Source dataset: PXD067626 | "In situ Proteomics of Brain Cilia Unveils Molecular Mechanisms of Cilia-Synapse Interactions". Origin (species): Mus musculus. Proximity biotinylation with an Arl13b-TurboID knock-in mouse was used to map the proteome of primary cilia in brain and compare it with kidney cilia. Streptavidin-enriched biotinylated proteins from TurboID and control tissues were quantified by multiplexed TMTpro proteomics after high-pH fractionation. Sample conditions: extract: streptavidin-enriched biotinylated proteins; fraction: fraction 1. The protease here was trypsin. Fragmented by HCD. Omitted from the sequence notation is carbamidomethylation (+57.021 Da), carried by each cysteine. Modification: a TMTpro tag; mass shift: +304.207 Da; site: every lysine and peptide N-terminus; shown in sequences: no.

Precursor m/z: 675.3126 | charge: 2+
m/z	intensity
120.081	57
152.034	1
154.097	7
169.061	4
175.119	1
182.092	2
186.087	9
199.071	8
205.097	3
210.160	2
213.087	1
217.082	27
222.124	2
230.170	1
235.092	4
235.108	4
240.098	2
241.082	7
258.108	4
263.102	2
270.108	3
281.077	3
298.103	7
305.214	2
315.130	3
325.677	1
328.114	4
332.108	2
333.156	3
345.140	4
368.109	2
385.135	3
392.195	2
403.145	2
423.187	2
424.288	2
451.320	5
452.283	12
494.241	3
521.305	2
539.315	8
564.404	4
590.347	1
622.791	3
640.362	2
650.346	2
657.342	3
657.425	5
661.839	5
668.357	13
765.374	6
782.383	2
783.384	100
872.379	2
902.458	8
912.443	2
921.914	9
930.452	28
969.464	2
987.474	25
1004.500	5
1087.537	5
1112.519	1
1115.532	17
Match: FSEDFGQES
Certainty: 99%
Runners-up: none
Modifications: only the fixed ones; Formula: C53[13C]7H85N11[15N]2O22; Matched intensity: 77%; Bonds covered: 7 of 8; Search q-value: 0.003; Organism: Mus musculus; Measured neutral mass: 1348.611 Da; Order taken from the database: E8-S9
Fragment ions: 783.384 (b(4)+), 120.081 (F immonium), 930.452 (b(5)+), 217.082 (y(2)-H2O+), 987.474 (b(6)+), 1115.532 (b(7)+), 668.357 (b(3)+), 452.283 (b(1)+), 186.087 (internal-GQ), 539.315 (b(2)+), 902.458 (a(5)+), 765.374 (b(4)-H2O+), 1087.537 (a(7)+), 258.108 (internal-QE), 235.092 (y(2)+), 235.108 (internal-DF-CO), 345.140 (y(3)-H2O+), 315.130 (internal-GQE), 205.097 (internal-FG), 333.156 (internal-FGQ), 240.098 (internal-QE-H2O), 969.464 (b(6)-H2O+), 640.362 (a(3)+), 305.214 (tag ion), 424.288 (a(1)+), 332.108 (internal-SED), 521.305 (b(2)-H2O+), 912.443 (b(5)-H2O+), 403.145 (y(4)-NH3+), 263.102 (internal-DF), 650.346 (b(3)-H2O+)